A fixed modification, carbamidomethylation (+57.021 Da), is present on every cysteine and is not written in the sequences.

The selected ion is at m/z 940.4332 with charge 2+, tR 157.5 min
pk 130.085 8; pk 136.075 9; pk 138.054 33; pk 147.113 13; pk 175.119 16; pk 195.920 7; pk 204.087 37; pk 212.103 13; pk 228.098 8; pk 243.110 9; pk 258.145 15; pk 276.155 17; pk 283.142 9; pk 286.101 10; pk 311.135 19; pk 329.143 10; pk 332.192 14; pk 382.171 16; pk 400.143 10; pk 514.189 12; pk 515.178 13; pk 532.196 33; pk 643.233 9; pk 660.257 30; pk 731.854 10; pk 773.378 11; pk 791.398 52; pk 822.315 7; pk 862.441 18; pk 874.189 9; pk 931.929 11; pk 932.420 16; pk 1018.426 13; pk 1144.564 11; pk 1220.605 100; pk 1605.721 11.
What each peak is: 1220.605 is y10 | 791.398 is y6 | 532.196 is b5 | 660.257 is b6 | 862.441 is y7 | 276.155 is y2 | 258.145 is y2-H2O | 147.113 is y1 | 1018.426 is b9 | 515.178 is b5-NH3 | 212.103 is int(PN) | 514.189 is b5-H2O | 400.143 is b4-H2O | 731.854 is y12 2+ | 286.101 is b3-H2O | 643.233 is b6-NH3 | 243.110 is int(NQ) | 130.085 is y1-NH3
Proposed sequence: [+42.0106]-SSSNNQPNFAPFRDEK
Estimated probability: 90%
Share of listed intensity explained: 61%
Cleavages seen: 7 of 15
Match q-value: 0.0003
From protein: Adenylosuccinate synthetase (TRIADDRAFT_26635, B3S0D3)

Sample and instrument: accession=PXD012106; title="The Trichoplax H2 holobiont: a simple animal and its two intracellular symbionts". The origin of the sample is Trichoplax sp. H2. Recorded for this sample: material: whole animals. Protease: trypsin. Instrument: Q Exactive; fragmentation: HCD.